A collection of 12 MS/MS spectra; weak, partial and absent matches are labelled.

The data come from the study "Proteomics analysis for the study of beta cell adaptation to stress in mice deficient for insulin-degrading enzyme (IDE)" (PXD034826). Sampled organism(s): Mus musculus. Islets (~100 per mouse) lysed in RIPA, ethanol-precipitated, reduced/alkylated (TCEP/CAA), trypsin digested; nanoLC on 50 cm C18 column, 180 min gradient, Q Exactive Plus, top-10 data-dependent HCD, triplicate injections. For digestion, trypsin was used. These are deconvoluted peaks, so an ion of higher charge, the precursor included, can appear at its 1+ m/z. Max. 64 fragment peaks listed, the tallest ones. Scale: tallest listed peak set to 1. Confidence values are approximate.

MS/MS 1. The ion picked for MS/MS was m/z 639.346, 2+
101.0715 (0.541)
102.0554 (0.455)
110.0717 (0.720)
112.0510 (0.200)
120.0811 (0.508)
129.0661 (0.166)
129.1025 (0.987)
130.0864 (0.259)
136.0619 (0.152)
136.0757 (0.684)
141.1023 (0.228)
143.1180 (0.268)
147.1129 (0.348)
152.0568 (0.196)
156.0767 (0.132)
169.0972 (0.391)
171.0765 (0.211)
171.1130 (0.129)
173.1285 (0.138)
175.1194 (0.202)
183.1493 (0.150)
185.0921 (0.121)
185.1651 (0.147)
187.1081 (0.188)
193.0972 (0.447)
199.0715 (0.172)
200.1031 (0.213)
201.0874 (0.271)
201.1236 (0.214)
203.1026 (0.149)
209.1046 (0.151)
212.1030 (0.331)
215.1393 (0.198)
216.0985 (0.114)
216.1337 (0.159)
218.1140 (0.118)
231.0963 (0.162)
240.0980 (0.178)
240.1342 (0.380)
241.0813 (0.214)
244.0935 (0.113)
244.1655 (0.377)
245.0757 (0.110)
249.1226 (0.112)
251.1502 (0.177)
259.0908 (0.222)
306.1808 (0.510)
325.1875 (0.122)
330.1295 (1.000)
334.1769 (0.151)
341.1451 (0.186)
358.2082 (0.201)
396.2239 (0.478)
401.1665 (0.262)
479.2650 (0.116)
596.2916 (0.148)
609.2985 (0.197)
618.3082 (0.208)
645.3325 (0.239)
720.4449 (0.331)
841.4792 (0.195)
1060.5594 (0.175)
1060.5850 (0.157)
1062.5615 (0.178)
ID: none found

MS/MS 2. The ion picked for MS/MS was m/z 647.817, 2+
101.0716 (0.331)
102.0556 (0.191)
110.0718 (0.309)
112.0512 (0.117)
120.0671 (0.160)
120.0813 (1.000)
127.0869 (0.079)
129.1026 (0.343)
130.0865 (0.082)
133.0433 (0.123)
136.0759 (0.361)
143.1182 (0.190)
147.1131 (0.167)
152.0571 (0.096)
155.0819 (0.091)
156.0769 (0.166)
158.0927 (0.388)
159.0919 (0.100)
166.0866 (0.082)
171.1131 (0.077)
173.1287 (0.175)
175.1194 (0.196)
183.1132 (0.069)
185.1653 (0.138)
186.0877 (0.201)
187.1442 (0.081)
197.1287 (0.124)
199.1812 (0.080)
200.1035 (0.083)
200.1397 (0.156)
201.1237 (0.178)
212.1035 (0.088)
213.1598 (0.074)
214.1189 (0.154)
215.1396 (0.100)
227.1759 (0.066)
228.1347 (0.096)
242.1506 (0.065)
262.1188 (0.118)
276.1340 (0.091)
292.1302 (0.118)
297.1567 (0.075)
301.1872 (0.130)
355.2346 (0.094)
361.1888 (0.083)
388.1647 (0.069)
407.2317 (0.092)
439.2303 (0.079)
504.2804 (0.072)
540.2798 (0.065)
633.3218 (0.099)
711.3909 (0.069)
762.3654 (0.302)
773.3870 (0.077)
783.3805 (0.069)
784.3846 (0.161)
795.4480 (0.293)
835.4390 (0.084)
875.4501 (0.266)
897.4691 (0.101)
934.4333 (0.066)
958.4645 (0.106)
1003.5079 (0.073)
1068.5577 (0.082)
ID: SGFQIEETIDR (99%)
Chemical formula: C55H87N15O21 | Monoisotopic mass: 1293.6201 Da | Specificity: one end was not made by the enzyme
Identified fragments:
175.1194 y1 +R
504.2804 y4 +TID
633.3218 y5 +E
762.3654 y6 +E
875.4501 y7 +I
1003.5079 y8 +Q
292.1302 b3 +SGF
158.0927 y1-NH3
101.0716 immonium Q
102.0556 immonium E
120.0813 immonium F

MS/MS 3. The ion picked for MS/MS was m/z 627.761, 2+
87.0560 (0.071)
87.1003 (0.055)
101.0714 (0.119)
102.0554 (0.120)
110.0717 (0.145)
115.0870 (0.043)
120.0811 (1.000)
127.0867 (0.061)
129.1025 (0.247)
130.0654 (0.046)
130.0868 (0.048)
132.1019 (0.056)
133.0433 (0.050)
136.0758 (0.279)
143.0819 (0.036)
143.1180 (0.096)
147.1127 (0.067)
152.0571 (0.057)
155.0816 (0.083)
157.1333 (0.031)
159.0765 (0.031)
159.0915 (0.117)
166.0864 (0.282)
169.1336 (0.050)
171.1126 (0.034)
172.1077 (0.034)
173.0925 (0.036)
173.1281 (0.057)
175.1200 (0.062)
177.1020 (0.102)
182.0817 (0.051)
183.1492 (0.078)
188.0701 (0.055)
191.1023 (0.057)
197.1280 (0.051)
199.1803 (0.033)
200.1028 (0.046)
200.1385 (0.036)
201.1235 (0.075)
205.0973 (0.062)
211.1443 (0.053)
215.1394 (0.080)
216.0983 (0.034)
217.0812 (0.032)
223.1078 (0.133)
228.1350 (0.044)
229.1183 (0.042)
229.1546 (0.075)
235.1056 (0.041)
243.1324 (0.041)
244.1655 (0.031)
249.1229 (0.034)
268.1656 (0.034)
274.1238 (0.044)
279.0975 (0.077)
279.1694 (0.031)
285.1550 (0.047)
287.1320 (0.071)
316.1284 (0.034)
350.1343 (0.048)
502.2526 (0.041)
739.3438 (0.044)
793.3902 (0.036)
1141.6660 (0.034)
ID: GPLC(cam)IDC(cam)TDGF (45%)
Identified fragments:
166.0864 y1 +F
223.1078 y2 +G
155.0816 b2 +GP
268.1656 b3 +L
205.0973 y2-H2O
127.0867 a2
120.0811 immonium F
133.0433 immonium C(cam)

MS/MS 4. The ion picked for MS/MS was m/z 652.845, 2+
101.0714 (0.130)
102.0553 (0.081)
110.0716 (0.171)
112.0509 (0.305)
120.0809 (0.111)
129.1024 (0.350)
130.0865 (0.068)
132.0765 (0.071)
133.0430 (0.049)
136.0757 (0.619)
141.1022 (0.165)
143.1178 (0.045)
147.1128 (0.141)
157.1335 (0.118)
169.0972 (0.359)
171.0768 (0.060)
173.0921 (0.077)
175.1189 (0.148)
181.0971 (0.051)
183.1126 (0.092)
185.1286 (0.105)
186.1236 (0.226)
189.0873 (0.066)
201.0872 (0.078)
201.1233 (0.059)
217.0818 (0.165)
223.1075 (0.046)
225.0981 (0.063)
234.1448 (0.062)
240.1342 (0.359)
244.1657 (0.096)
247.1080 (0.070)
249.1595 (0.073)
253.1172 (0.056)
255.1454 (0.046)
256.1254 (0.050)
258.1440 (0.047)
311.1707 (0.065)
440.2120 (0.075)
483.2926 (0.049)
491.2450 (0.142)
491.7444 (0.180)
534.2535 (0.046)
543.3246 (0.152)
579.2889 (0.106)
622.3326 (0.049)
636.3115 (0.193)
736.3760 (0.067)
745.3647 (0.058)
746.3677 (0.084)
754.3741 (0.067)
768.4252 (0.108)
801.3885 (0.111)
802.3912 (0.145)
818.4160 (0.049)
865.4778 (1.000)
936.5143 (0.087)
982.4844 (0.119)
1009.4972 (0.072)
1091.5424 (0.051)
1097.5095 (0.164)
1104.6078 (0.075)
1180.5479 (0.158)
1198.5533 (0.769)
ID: AEPAAPPSTPAAPK (99%)
Chemical formula: C58H93N15O19 | Monoisotopic mass: 1303.6772 Da | Specificity: one end was not made by the enzyme
Identified fragments:
147.1128 y1 +K
244.1657 y2 +P
483.2926 y5 +PAA
768.4252 y8 +PST
865.4778 y9 +P
936.5143 y10 +A
1104.6078 y12 +PA
201.0872 b2 +AE
440.2120 b5 +PAA
129.1024 y1-H2O
130.0865 y1-NH3
173.0921 a2
240.1342 internal PAA
102.0553 immonium E

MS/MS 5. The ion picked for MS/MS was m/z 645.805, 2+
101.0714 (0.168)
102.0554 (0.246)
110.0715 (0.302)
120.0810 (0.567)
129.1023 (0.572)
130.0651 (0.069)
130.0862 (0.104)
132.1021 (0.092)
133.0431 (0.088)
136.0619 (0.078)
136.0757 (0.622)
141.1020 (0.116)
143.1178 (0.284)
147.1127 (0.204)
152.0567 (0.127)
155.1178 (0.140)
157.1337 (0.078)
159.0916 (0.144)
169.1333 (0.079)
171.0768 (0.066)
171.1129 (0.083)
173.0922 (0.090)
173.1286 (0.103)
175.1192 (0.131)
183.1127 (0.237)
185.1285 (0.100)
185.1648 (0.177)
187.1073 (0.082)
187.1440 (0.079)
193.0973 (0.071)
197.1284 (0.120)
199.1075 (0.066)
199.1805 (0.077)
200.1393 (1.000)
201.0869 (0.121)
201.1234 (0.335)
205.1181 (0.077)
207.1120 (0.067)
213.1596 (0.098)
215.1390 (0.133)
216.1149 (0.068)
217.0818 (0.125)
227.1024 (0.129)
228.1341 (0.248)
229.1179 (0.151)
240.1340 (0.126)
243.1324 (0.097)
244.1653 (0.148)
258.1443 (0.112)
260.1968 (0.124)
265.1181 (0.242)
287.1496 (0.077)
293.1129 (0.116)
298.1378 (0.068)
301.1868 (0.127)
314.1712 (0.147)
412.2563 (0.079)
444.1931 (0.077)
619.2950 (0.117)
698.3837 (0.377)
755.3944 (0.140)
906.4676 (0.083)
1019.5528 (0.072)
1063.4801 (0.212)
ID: NLDDTIDDEKL (50%)
Identified fragments:
132.1021 y1 +L
260.1968 y2 +K
619.2950 y5 +DDE
1063.4801 y9
228.1341 b2 +NL
200.1393 a2
102.0554 immonium E

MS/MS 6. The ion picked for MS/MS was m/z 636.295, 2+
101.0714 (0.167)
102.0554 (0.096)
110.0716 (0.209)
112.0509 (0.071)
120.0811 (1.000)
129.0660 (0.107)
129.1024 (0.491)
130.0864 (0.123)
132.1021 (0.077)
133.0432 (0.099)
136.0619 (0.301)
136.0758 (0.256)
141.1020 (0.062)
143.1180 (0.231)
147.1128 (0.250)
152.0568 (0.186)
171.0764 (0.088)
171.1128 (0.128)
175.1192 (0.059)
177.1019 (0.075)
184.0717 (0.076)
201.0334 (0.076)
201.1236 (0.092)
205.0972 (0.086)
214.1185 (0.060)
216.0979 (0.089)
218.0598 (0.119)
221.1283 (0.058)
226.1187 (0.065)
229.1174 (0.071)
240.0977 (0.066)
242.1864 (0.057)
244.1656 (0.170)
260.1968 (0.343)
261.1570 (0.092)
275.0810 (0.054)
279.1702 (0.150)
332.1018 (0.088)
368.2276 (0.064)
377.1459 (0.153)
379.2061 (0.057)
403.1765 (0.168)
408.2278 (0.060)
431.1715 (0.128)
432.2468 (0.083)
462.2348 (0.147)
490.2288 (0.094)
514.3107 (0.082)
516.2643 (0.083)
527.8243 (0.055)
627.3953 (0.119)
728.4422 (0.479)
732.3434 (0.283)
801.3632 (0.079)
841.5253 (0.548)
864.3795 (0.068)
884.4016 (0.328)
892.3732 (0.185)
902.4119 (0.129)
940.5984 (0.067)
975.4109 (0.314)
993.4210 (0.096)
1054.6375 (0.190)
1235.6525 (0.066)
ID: AVAHHTDC(cam)TFI (99%)
Chemical formula: C55H82N16O17S | Monoisotopic mass: 1270.5765 Da | Specificity: one end was not made by the enzyme
Identified fragments:
132.1021 y1 +I
279.1702 y2 +F
171.1128 b2 +AV
379.2061 b4 +AH
516.2643 b5 +H
732.3434 b7 +TD
892.3732 b8 +C(cam)
993.4210 b9 +T
975.4109 b9-H2O
143.1180 a2
864.3795 a8
110.0716 immonium H
120.0811 immonium F
133.0432 immonium C(cam)

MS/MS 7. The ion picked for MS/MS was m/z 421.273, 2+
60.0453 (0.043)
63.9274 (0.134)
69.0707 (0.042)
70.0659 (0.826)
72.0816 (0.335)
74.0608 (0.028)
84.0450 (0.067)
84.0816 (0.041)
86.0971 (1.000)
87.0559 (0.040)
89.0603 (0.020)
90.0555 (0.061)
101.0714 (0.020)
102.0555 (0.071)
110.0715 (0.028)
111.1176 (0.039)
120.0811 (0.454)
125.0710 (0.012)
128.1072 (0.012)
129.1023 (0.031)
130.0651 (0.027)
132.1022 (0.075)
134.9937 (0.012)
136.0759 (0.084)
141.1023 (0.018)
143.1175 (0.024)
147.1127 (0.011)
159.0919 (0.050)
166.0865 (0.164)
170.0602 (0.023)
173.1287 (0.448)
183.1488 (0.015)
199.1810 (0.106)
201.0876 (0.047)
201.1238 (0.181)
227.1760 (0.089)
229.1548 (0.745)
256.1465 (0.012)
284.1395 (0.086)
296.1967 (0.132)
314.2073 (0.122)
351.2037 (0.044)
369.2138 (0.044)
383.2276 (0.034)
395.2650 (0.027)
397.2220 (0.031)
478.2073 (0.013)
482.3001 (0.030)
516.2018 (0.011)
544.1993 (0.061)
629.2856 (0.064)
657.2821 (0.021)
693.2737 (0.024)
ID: SILLSVPL (85%)
Chemical formula: C40H72N8O11 | Monoisotopic mass: 840.5321 Da | Specificity: one end was not made by the enzyme
Identified fragments:
132.1022 y1 +L
229.1548 y2 +P
201.1238 b2 +SI
314.2073 b3 +L
296.1967 b3-H2O
60.0453 a1
173.1287 a2
199.1810 internal IL-CO
227.1760 internal IL
70.0659 immonium P
72.0816 immonium V
86.0971 immonium L/I

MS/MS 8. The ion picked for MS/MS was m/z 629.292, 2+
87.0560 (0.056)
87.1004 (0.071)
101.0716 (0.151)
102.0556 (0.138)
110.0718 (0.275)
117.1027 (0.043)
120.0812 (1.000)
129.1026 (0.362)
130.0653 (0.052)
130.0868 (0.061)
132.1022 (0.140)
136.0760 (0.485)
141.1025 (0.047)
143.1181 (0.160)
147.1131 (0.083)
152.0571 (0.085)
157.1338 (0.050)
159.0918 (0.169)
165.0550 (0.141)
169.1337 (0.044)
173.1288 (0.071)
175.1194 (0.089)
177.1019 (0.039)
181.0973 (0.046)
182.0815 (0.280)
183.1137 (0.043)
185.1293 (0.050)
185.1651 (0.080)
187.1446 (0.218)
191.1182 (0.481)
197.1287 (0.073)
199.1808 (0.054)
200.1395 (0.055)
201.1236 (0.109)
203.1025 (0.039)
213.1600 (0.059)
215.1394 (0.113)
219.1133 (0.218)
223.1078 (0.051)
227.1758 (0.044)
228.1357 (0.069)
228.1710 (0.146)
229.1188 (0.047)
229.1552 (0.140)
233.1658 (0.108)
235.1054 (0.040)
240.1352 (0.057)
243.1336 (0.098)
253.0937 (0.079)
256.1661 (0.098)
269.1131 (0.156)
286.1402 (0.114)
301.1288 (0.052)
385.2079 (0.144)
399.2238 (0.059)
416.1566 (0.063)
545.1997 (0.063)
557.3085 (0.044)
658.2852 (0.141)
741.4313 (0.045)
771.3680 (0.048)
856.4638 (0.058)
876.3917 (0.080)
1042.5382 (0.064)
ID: AFLEYHDISY (55%)
Identified fragments:
182.0815 y1 +Y
269.1131 y2 +S
219.1133 b2 +AF
876.3917 b7
191.1182 a2
416.1566 internal YHD
545.1997 internal EYHD
102.0556 immonium E
110.0718 immonium H
120.0812 immonium F
136.0760 immonium Y

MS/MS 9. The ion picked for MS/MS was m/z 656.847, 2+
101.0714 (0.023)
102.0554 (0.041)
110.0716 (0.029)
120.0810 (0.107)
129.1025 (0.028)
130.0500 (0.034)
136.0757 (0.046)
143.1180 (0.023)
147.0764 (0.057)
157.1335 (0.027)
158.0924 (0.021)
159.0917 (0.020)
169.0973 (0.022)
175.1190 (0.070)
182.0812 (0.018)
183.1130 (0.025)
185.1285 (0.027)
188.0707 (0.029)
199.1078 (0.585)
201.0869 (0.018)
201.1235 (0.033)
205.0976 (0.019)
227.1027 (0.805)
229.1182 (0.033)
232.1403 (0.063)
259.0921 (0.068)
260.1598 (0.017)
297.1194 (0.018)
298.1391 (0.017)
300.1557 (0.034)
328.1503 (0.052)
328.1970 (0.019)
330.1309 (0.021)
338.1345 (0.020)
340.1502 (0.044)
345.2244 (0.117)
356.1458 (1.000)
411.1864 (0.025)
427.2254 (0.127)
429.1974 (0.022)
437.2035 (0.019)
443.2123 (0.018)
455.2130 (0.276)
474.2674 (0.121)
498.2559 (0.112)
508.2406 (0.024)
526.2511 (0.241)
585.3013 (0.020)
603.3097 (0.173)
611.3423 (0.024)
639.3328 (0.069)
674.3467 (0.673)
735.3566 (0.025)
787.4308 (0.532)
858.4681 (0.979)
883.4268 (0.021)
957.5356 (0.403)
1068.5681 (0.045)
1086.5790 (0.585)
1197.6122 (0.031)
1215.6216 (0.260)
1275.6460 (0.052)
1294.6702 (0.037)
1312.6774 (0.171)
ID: PEEVAIAEELGR (90%)
Chemical formula: C56H93N15O21 | Monoisotopic mass: 1311.6670 Da | Specificity: one end was not made by the enzyme
Identified fragments:
175.1190 y1 +R
232.1403 y2 +G
345.2244 y3 +L
474.2674 y4 +E
603.3097 y5 +E
674.3467 y6 +A
787.4308 y7 +I
858.4681 y8 +A
957.5356 y9 +V
1086.5790 y10 +E
1215.6216 y11 +E
227.1027 b2 +PE
356.1458 b3 +E
455.2130 b4 +V
526.2511 b5 +A
639.3328 b6 +I
158.0924 y1-NH3
328.1970 y3-NH3
585.3013 y5-H2O
1068.5681 y10-H2O
1197.6122 y11-H2O
338.1345 b3-H2O
437.2035 b4-H2O
508.2406 b5-H2O
199.1078 a2
328.1503 a3
498.2559 a5
611.3423 a6
1312.6774 parent
157.1335 internal AI-CO
185.1285 internal AI
201.0869 internal AE
201.1235 internal EV-CO
229.1182 internal EV
259.0921 internal EE
300.1557 internal EVA
330.1309 internal AEE
429.1974 internal EEVA
443.2123 internal IAEE
102.0554 immonium E

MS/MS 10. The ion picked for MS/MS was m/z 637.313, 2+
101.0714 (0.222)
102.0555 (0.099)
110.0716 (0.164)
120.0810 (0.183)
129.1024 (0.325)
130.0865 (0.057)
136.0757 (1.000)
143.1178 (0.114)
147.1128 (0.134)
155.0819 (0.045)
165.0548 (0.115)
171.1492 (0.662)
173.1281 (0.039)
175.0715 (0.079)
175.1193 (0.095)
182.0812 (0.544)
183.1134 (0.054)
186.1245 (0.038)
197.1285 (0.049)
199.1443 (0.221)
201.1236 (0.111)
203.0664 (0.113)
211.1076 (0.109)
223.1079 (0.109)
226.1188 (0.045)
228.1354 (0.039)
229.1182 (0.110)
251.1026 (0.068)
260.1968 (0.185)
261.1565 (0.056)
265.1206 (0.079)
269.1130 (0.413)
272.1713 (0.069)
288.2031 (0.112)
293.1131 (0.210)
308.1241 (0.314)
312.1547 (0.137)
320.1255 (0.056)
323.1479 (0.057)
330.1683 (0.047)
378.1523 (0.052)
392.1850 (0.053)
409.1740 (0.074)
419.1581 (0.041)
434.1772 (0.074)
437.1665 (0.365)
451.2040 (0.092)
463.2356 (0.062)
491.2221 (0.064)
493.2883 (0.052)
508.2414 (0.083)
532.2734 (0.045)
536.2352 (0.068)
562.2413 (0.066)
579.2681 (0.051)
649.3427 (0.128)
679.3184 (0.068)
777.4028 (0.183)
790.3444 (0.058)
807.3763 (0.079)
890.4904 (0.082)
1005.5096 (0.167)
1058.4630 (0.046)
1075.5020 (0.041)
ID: VVQGHQQLDSY (99%)
Chemical formula: C55H84N16O19 | Monoisotopic mass: 1272.6099 Da | Specificity: one end was not made by the enzyme
Identified fragments:
182.0812 y1 +Y
269.1130 y2 +S
199.1443 b2 +VV
649.3427 b6
777.4028 b7 +Q
890.4904 b8 +L
1005.5096 b9 +D
251.1026 y2-H2O
1058.4630 y9-NH3
579.2681 y10-NH3++
171.1492 a2
175.0715 internal DS-CO
201.1236 internal LD-CO
203.0664 internal DS
228.1354 internal VQ
229.1182 internal LD
323.1479 internal QGH
451.2040 internal QGHQ
101.0714 immonium Q
110.0716 immonium H
136.0757 immonium Y

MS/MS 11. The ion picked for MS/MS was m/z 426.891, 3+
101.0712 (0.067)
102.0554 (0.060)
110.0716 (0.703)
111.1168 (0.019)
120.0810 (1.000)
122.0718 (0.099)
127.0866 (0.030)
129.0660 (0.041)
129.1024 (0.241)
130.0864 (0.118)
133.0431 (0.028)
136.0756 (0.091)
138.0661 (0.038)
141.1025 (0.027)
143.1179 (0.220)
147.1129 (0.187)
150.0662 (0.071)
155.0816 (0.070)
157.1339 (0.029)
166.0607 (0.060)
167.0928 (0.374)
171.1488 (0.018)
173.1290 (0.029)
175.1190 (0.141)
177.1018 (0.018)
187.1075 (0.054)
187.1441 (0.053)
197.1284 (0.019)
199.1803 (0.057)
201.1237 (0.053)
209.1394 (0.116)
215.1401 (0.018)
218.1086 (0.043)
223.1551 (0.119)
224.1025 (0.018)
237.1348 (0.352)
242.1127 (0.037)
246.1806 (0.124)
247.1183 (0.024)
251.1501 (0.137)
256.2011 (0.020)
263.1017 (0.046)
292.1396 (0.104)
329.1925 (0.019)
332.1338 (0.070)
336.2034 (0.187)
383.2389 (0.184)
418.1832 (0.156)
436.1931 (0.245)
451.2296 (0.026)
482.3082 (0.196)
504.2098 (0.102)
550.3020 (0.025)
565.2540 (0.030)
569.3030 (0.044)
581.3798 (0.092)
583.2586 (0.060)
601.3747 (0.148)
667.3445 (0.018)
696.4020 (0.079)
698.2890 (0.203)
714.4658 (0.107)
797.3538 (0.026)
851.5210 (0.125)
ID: (cam)-HPGSFDVVHVK (60%) or H(cam)PGSFDVVHVK (10%)
Identified fragments under the best match:
147.1129 y1 +K
246.1806 y2 +V
383.2389 y3 +H
482.3082 y4 +V
581.3798 y5 +V
696.4020 y6 +D
292.1396 b2 +(cam)-HP
436.1931 b4 +GS
583.2586 b5 +F
698.2890 b6 +D
797.3538 b7 +V
129.1024 y1-H2O
130.0864 y1-NH3
418.1832 b4-H2O
565.2540 b5-H2O
167.0928 a1
127.0866 internal PG-CO
155.0816 internal PG
209.1394 internal VH-CO
224.1025 internal PGS-H2O
237.1348 internal VH
242.1127 internal PGS
263.1017 internal FD
336.2034 internal VVH
451.2296 internal DVVH
504.2098 internal PGSFD
110.0716 immonium H
120.0810 immonium F

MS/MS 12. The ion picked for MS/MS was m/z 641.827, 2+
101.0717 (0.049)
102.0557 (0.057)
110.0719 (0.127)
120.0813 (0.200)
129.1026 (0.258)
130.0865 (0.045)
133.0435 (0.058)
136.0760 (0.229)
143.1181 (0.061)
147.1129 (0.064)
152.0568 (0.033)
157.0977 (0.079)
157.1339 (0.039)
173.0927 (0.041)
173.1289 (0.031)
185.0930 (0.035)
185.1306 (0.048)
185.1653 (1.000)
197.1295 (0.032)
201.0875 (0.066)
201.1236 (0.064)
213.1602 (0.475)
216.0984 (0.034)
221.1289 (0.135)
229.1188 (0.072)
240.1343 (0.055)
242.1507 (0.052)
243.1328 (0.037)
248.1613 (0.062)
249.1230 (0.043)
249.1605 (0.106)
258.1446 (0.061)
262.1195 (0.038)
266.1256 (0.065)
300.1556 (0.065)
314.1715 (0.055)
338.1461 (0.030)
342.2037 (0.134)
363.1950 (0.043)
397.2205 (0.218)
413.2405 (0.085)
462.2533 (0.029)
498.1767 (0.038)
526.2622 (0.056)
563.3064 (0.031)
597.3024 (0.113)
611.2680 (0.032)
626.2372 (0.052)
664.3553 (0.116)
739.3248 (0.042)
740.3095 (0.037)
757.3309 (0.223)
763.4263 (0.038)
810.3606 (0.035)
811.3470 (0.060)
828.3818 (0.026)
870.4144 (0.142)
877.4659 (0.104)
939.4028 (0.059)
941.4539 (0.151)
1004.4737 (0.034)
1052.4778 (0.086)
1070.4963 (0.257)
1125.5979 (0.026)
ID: no reliable match